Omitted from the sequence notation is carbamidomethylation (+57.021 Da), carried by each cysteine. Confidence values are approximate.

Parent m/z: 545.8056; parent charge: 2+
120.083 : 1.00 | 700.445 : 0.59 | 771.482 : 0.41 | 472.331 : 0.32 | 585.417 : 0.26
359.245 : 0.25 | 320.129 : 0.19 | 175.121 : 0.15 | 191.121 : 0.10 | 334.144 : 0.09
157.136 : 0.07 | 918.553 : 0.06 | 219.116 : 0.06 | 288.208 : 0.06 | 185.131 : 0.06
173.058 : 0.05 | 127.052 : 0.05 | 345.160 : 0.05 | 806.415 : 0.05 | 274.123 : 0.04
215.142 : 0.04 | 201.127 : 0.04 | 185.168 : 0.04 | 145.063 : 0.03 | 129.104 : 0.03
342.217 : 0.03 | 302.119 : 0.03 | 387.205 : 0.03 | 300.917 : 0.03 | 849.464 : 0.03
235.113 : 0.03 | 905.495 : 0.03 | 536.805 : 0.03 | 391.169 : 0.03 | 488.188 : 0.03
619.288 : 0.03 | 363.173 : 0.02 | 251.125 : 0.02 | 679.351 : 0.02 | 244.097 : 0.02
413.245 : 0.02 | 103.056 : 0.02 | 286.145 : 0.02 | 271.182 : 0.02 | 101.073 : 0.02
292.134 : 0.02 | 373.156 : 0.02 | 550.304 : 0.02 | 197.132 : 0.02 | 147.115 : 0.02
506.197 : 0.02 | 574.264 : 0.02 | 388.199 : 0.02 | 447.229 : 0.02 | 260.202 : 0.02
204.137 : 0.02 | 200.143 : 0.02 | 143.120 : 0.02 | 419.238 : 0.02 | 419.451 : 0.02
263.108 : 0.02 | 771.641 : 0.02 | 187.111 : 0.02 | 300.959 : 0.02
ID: GDFADLIAIR
Match confidence: 99%
Other candidates: none close
Modified residues: none
Matched intensity: 82%
Bonds covered: 8 of 9
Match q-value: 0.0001
Observed mass: 1089.597 Da
Order not fixed by the main ion series: G1-D2
Fragment assignments: 120.083 [immonium F], 145.063 [a2], 157.136 [internal IA-CO], 173.058 [b2], 175.121 [y1], 185.131 [internal IA], 191.121 [internal FA-CO], 219.116 [internal FA], 235.113 [internal DF-CO], 263.108 [internal DF], 271.182 [y2-NH3], 288.208 [y2], 292.134 [a3], 302.119 [b3-H2O], 320.129 [b3], 334.144 [internal DFA], 342.217 [y3-NH3], 359.245 [y3], 363.173 [a4], 373.156 [b4-H2O], 391.169 [b4], 447.229 [internal FADL], 472.331 [y4], 488.188 [b5-H2O], 506.197 [b5], 536.805 [p-H2O++], 585.417 [y5], 619.288 [b6], 700.445 [y6], 771.482 [y7], 918.553 [y8]
Another precursor seems to contribute: ELGLELFDR (2+), giving 413.245 [b4], 550.304 [y4], 679.351 [y5], 849.464 [y7]

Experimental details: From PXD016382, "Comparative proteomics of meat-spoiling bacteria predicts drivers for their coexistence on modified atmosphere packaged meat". Conditions of this sample: material: bacterial cells; medium: meat simulation medium; time: exponential growth phase. The proteins were cleaved with trypsin. The measurements used Q Exactive HF-X as the mass spectrometer and HCD for fragmentation.